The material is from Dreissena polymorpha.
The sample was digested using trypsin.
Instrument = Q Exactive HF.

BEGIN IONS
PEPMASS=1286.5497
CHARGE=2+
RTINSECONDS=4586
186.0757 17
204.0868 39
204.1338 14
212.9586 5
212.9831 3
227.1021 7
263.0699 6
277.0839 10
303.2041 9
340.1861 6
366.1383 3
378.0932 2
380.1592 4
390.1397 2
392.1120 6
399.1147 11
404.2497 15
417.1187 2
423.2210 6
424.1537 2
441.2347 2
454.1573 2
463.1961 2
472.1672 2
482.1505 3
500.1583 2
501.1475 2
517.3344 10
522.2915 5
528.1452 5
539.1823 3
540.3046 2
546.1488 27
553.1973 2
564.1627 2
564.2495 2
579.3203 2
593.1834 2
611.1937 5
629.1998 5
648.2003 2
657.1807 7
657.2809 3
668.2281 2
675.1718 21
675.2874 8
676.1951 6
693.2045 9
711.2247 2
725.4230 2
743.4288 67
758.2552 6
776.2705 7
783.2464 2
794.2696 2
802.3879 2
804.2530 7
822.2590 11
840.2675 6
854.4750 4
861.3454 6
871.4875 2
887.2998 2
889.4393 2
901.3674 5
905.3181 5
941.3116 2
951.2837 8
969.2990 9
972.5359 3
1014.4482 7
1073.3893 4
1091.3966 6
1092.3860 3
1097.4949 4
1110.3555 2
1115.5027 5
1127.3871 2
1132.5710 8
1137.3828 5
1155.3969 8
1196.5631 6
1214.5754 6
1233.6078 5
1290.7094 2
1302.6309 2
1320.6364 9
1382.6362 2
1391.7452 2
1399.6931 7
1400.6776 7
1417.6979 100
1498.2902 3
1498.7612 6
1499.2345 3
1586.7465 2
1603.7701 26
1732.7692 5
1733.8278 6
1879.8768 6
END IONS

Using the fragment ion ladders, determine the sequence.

The precursor, m/z 1286.5497 with charge state 2+, has neutral mass 2571.085 Da.

y series from the C-terminal end, starting value H2O + H+ (19.018):
y2 204.1338: +185.1160 = maybe G + K; order not shown
y3 303.2041: +99.0703 = V
y4 404.2497: +101.0456 = T
y5 517.3344: +113.0847 = L/I
y7 743.4288: +226.0944 = maybe E + P; order not shown
y8 871.4875: +128.0587 = Q
y9 972.5359: +101.0484 = T
y10 1132.5710: +160.0351 = C(+57.02)
y11 1233.6078: +101.0368 = T
y12 1320.6364: +87.0286 = S
y13 1417.6979: +97.0615 = P
y14 1603.7701: +186.0722 = W
y16 1879.8768: +276.1067 = maybe E + F; order not shown
Delta mass, final y ion to intact peptide (MH+): 692.22 = a gap, not read here

From a start of one proton (1.007), the b ions read from the N-terminal end:
b? 417.1187: +416.1114 = a gap, not read here
b? 564.1627: +147.0440 = M(+15.99)
b? 693.2045: +129.0418 = E
b? 840.2675: +147.0630 = F
b? 969.2990: +129.0315 = E
b? 1155.3969: +186.0979 = W

Reading, N- to C-terminus: (416.1114 Da)M(ox)EFEWPSTC(cam)TQ(226.0944 Da)LTV(185.1160 Da) (unresolved stretches are given as masses). I and L are not distinguished.

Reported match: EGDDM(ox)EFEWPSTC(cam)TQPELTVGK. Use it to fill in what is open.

EGDD accounts for the 416.1114 gap (calc. 416.118).
PE accounts for the 226.0944 gap (calc. 226.095).
GK accounts for the 185.1160 gap (calc. 185.116).
Peptide mass: 2571.078 Da (calculated).

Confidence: 0.99
Assignments:
| m/z | ion |
|---|---|
| 204.1338 | y(2) |
| 227.1021 | internal PE |
| 263.0699 | internal DM(ox) |
| 277.0839 | internal M(ox)E |
| 303.2041 | y(3) |
| 340.1861 | internal PEL |
| 378.0932 | internal DDM(ox) |
| 392.1120 | internal DM(ox)E |
| 399.1147 | b(4)-H2O |
| 404.2497 | y(4) |
| 417.1187 | b(4) |
| 424.1537 | internal M(ox)EF |
| 441.2347 | internal PELT |
| 463.1961 | internal FEW |
| 500.1583 | b(5)-CH4SO |
| 517.3344 | y(5) |
| 539.1823 | internal DM(ox)EF |
| 540.3046 | internal PELTV |
| 546.1488 | b(5)-H2O |
| 553.1973 | internal M(ox)EFE |
| 564.1627 | b(5) |
| 629.1998 | b(6)-CH4SO |
| 693.2045 | b(6) |
| 725.4230 | y(7)-H2O |
| 743.4288 | y(7) |
| 776.2705 | b(7)-CH4SO |
| 802.3879 | y(14)(2+) |
| 822.2590 | b(7)-H2O |
| 840.2675 | b(7) |
| 854.4750 | y(8)-NH3 |
| 871.4875 | y(8) |
| 905.3181 | b(8)-CH4SO |
| 941.3116 | a(8) |
| 969.2990 | b(8) |
| 972.5359 | y(9) |
| 1091.3966 | b(9)-CH4SO |
| 1132.5710 | y(10) |
| 1137.3828 | b(9)-H2O |
| 1155.3969 | b(9) |
| 1233.6078 | y(11) |
| 1302.6309 | y(12)-H2O |
| 1320.6364 | y(12) |
| 1399.6931 | y(13)-H2O |
| 1400.6776 | y(13)-NH3 |
| 1417.6979 | y(13) |
| 1586.7465 | y(14)-NH3 |
| 1603.7701 | y(14) |
| 1879.8768 | y(16) |